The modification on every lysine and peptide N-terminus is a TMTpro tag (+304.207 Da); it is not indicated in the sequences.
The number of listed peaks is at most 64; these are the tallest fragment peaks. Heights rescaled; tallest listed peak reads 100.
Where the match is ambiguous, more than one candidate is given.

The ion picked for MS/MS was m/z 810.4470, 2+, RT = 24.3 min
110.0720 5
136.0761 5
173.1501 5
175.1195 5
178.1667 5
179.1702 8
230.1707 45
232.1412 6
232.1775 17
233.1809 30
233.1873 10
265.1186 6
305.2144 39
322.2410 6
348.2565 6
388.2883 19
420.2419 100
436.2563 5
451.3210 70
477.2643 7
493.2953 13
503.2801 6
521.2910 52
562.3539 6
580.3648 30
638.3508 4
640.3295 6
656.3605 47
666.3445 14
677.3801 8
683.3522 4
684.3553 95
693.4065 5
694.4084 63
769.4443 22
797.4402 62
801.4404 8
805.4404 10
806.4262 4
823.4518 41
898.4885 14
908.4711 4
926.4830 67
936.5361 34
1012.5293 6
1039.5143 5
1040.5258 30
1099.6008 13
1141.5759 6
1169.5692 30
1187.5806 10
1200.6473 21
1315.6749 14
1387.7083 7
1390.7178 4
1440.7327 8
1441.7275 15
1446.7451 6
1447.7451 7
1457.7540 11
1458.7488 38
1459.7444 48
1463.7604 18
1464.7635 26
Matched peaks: 420.2419: b1; 684.3553: b3; 451.3210: y1; 926.4830: b5; 694.4084: y3; 797.4402: b4; 521.2910: b2; 656.3605: a3; 823.4518: y4; 305.2144: whole tag; 936.5361: y5; 580.3648: y2; 1040.5258: b6; 1169.5692: b7; 769.4443: a4; 1200.6473: y7; 666.3445: b3-H2O; 898.4885: a5; 493.2953: a2; 1099.6008: y6; 805.4404: y4-H2O; 677.3801: y3-NH3; 801.4404: p-H2O^2; 1141.5759: a7; 503.2801: b2-H2O; 562.3539: y2-H2O; 1012.5293: a6; 265.1186: internal-TY; 136.0761: Y immonium; 806.4262: y4-NH3; 908.4711: b5-H2O
Leading candidate: DTYLENEK [99%]
PTMs: only the fixed ones | Chemical formula: C59[13C]14H116N12[15N]4O24 | Monoisotopic mass: 1618.8699 Da | Matched intensity: 69% | Bonds covered: 7 of 7 | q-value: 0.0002 | From protein: Dolichyl-diphosphooligosaccharide--protein glycosyltransferase subunit 1 (Rpn1, Q91YQ5) | Protein positions: 581-588 | Measured neutral mass: 1618.879 Da | Residues the ladder does not order: none

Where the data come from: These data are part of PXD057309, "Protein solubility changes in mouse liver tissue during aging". Derived from Mus musculus. Sample conditions: run type: fraction series; material: liver; fraction: 22. Enzyme: trypsin. Fragmentation was carried out by HCD, with Orbitrap Exploris 480 as the instrument.